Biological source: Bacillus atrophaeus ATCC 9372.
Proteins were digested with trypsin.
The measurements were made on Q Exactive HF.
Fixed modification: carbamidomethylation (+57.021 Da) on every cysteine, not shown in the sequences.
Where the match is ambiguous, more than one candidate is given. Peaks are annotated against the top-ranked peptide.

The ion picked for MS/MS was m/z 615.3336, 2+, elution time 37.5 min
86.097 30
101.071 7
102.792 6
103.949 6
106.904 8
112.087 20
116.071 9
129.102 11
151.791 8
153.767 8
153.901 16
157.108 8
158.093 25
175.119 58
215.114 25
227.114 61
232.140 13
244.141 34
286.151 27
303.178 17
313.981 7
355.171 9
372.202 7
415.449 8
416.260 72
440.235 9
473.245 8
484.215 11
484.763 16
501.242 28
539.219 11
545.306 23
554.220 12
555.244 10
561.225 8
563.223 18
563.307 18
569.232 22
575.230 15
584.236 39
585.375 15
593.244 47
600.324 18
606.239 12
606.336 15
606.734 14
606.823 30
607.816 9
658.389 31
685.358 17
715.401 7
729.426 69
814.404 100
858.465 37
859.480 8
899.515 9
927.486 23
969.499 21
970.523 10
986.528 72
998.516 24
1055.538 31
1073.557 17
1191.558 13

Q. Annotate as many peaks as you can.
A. 86.097 = imm. L/I | 101.071 = imm. Q | 112.087 = imm. R-NH3 | 157.108 = y(1)-H2O | 158.093 = y(1)-NH3 | 175.119 = y(1) | 215.114 = y(2)-NH3 | 227.114 = b(2)-NH3 | 232.140 = y(2) | 244.141 = b(2) | 286.151 = y(3)-NH3 | 303.178 = y(3) | 355.171 = b(3)-NH3 | 372.202 = b(3) | 416.260 = y(4) | 473.245 = a(4) | 484.215 = b(4)-NH3 | 484.763 = y(9)-H2O++ | 501.242 = b(4) | 545.306 = y(5) | 555.244 = b(5)-NH3 | 563.307 = y(10)-NH3++ | 606.336 = parent-H2O++ | 606.823 = parent-NH3++ | 658.389 = y(6) | 685.358 = b(6) | 729.426 = y(7) | 814.404 = b(7) | 858.465 = y(8) | 927.486 = b(8) | 969.499 = y(9)-NH3 | 986.528 = y(9) | 998.516 = b(9) | 1055.538 = b(10)

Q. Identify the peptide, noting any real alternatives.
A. SRQEALEIAGR
Chance of being right: 99%

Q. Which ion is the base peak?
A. The peak at m/z 814.404 is assigned to b(7), which represents the first 7 residues (SRQEALE), charge 1+.